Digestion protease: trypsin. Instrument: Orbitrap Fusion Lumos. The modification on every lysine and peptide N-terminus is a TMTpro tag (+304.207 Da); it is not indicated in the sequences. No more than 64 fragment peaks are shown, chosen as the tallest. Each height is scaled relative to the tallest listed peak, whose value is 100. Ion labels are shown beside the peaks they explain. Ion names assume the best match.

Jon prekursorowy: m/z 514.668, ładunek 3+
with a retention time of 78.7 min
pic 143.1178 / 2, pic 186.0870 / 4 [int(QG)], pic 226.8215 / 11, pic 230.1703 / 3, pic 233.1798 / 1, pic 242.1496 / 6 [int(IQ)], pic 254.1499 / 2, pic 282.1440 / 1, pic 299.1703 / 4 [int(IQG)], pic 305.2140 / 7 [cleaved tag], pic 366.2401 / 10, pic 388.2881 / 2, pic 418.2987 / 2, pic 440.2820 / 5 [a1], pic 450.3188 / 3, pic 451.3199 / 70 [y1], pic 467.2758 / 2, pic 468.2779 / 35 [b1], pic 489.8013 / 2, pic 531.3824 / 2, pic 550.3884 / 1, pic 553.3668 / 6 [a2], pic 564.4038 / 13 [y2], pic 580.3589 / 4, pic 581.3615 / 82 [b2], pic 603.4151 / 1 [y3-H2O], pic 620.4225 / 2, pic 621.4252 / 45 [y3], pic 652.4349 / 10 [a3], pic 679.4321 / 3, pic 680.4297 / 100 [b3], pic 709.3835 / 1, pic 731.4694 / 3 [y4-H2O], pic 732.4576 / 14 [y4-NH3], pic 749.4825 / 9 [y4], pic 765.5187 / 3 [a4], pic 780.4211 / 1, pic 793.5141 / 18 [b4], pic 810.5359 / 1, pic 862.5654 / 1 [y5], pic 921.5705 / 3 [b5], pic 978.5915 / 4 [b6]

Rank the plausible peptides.
1. YLVIQGIK 0.99

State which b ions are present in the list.
b1, b2, b3, b4, b5 and b6.

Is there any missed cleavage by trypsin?
Count: 0.

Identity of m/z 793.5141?
The signal at m/z 793.5141 is annotated b4: the first 4 residues (YLVI), charge 1+.